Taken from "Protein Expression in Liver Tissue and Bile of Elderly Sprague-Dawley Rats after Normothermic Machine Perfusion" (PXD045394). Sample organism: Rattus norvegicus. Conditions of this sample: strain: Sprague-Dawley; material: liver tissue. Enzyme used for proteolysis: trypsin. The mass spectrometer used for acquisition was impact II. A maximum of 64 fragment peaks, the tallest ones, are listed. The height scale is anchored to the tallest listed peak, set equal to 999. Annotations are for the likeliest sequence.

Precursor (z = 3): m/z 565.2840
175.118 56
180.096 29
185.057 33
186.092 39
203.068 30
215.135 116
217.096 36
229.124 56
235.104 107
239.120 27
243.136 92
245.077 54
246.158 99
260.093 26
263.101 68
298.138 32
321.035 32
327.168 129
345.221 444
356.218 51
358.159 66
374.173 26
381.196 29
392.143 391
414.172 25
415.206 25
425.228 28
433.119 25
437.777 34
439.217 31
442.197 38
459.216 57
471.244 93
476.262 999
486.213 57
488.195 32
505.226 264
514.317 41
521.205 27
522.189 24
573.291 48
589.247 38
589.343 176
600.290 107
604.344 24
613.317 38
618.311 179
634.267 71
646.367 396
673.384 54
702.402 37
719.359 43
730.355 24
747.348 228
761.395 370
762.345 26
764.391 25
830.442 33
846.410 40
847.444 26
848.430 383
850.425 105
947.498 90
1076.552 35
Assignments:
- 476.262: y4
- 345.221: y3
- 646.367: y6
- 392.143: b3
- 848.430: y8
- 761.395: y7
- 505.226: b4
- 747.348: b6
- 618.311: b5
- 589.343: y5
- 235.104: a2
- 246.158: y2
- 471.244: int DEIL
- 947.498: y9
- 263.101: b2
- 358.159: int DEI
- 175.118: y1
- 245.077: int DE
- 356.218: int EIL
- 719.359: a6
- 846.410: b7
- 1076.552: y10
- 381.196: y7++
Call: FDEILEVSDGIMVAR - very strong
Elemental formula: C74H120N18O25S
Error: -5.4 ppm
Cleavages seen: 13 of 14
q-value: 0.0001
Organism: Rattus norvegicus
Stretches of unproven order: F1-D2